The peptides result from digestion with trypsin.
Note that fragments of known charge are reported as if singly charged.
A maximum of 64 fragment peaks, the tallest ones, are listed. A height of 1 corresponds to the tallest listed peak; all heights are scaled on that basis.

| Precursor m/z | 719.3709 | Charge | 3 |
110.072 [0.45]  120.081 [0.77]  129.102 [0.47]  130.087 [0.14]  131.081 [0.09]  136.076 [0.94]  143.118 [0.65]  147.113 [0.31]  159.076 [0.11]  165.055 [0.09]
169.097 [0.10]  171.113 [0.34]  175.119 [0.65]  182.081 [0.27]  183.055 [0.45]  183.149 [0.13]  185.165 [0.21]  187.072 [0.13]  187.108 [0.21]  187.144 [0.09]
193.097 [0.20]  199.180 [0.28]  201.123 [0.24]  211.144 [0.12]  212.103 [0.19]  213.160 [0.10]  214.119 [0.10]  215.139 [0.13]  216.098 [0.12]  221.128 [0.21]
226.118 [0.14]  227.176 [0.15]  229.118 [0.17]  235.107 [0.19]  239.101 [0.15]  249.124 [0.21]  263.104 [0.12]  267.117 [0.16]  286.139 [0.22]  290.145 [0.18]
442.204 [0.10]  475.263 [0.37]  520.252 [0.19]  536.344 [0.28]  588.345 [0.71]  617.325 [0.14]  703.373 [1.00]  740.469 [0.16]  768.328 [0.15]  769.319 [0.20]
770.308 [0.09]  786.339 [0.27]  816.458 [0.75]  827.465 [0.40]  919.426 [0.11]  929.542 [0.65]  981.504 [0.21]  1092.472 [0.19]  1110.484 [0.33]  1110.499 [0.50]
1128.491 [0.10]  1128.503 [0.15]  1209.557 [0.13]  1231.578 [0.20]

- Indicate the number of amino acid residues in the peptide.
  Residue count: 19.

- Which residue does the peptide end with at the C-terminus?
  Residue: arginine (R).

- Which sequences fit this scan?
  QYHLEDPTGSVLLDISNVR (prob. 0.99)

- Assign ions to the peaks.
  Imm-H 110.072; Imm-Y 136.076; y1 175.119; b7++ 442.204; y4 475.263; y5 588.345; y6 703.373; b6-H2O 768.328; b6-NH3 769.319; b6 786.339; y7 816.458; y8 929.542; b10-H2O 1110.484; b10 1128.491; b11-H2O 1209.557

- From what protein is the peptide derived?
  DNA polymerase epsilon subunit (SFRICE_019563, A0A2H1WB86, Spodoptera frugiperda), residues 190 to 208 (other genes whose proteins hold it: 1).

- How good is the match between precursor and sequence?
  The deviation from the calculated m/z of 719.3709 is 0.0 ppm.

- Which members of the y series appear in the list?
  y1, y4, y5, y6, y7 and y8.